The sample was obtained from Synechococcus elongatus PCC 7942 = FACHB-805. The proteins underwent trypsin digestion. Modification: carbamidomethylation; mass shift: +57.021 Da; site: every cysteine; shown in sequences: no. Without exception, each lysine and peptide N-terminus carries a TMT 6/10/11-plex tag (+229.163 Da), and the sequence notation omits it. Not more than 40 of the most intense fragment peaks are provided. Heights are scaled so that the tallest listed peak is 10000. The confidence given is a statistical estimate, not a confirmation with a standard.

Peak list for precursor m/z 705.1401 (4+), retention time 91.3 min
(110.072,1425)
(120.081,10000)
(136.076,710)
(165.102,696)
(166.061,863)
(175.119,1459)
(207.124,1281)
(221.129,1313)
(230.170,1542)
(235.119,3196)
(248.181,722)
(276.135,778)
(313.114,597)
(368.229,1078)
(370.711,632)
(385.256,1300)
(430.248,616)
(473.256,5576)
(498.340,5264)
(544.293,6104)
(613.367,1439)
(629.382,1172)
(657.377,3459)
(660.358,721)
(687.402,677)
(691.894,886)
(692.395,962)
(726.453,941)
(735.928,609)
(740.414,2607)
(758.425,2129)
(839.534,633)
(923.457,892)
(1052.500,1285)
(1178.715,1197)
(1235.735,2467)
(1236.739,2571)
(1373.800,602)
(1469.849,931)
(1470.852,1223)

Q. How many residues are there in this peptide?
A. The peptide has 24 residues.

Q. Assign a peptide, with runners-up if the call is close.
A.
1. AGDALTFQSDIPHGPELLIDLPIR (confidence 99%)

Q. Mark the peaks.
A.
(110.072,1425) immonium H
(120.081,10000) immonium F
(136.076,710) unknown
(165.102,696) unknown
(166.061,863) unknown
(175.119,1459) y1
(207.124,1281) internal PH-CO
(221.129,1313) unknown
(230.170,1542) intact tag
(235.119,3196) internal PH
(248.181,722) unknown
(276.135,778) internal FQ
(313.114,597) unknown
(368.229,1078) y3-NH3
(370.711,632) unknown
(385.256,1300) y3
(430.248,616) unknown
(473.256,5576) b3
(498.340,5264) y4
(544.293,6104) b4
(613.367,1439) y5
(629.382,1172) a5
(657.377,3459) b5
(660.358,721) unknown
(687.402,677) unknown
(691.894,886) unknown
(692.395,962) unknown
(726.453,941) y6
(735.928,609) unknown
(740.414,2607) b6-H2O
(758.425,2129) b6
(839.534,633) y7
(923.457,892) unknown
(1052.500,1285) unknown
(1178.715,1197) y10
(1235.735,2467) y11
(1236.739,2571) y11 13C
(1373.800,602) unknown
(1469.849,931) y13
(1470.852,1223) y13 13C

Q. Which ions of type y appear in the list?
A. y1, y3, y4, y5, y6, y7, y10, y11 and y13.

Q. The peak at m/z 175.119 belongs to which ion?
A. The ion y1 accounts for m/z 175.119: the last residue (R), charge 1+.